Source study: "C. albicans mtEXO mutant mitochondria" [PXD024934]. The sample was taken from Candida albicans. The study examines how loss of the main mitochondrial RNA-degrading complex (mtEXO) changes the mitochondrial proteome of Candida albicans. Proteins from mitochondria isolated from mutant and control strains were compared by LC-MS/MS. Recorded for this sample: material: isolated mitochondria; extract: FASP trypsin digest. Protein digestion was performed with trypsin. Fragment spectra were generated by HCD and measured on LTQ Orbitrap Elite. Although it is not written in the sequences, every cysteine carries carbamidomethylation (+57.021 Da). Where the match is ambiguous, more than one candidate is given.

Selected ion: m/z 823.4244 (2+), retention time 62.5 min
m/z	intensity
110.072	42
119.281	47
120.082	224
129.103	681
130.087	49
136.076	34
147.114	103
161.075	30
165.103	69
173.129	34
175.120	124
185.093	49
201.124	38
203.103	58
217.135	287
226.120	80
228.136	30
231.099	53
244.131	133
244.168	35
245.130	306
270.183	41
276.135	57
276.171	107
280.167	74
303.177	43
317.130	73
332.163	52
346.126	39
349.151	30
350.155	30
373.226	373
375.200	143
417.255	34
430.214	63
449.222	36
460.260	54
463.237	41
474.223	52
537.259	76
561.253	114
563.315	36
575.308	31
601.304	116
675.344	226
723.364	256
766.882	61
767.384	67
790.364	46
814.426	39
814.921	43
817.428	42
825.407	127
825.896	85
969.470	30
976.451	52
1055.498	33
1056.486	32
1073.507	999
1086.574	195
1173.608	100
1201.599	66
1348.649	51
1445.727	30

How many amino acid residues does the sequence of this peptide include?
Length: 14 residues.

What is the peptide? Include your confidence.
LSPFKPWDGKDAER
Chance of being right: 0.99

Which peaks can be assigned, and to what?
[(1073.507, "y9"), (373.226, "PFK internal"), (245.130, "PF internal"), (217.135, "PF-28 internal"), (723.364, "y12^2+"), (675.344, "y6"), (120.082, "imm F"), (375.200, "y3"), (244.131, "KD internal"), (175.120, "y1"), (601.304, "y10^2+"), (276.171, "FK internal"), (537.259, "y9^2+"), (280.167, "b3-18"), (767.384, "y13^2+ M+1"), (1201.599, "y10"), (766.882, "y13^2+"), (460.260, "SPFK internal"), (332.163, "SPF internal"), (976.451, "y8"), (185.093, "SP internal"), (790.364, "y7"), (814.921, "p-18^2+ M+1"), (270.183, "a3"), (814.426, "p-18^2+"), (201.124, "b2"), (173.129, "a2"), (1055.498, "y9-18"), (1056.486, "y9-17"), (1445.727, "y12")]

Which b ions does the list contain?
b2.

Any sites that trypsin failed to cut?
Total missed: 1 (after K10).